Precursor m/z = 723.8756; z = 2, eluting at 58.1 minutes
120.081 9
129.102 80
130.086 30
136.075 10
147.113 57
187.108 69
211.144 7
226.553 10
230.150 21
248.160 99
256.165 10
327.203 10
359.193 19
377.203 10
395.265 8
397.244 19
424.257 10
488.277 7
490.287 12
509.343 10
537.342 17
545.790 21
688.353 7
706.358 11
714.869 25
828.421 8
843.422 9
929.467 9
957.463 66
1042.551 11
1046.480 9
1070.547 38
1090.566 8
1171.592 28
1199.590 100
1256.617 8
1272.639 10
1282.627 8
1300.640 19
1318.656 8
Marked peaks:
- y1-H2O, 129.102
- y1-NH3, 130.086
- y1, 147.113
- y2-H2O, 230.150
- y2, 248.160
- y3-H2O, 359.193
- y3, 377.203
- y8^2, 488.277
- y4, 490.287
- y9^2, 545.790
- y12^2, 688.353
- y6, 706.358
- precursor-H2O^2, 714.869
- b8, 828.421
- a9, 929.467
- b9, 957.463
- a10, 1042.551
- b10, 1070.547
- y9, 1090.566
- a11, 1171.592
- b11, 1199.590
- a12, 1272.639
- b12-H2O, 1282.627
- b12, 1300.640
Peptide: AGLDDRLSELETK
ID confidence: secure, 99%
Modified residues: none
Calculated monoisotopic mass: 1445.7362 Da
Measured neutral mass: 1445.737 Da
Specificity: one end was not made by the enzyme

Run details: Organism: Fervidobacterium pennivorans DSM 9078. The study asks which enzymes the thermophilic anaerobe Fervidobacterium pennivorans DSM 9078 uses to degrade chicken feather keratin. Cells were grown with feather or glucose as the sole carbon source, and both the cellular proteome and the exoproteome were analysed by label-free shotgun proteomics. Sample details: strain: DSM 9078; genome: CP003260. Digestion of the proteins employed trypsin. Acquired on Orbitrap Exploris 480.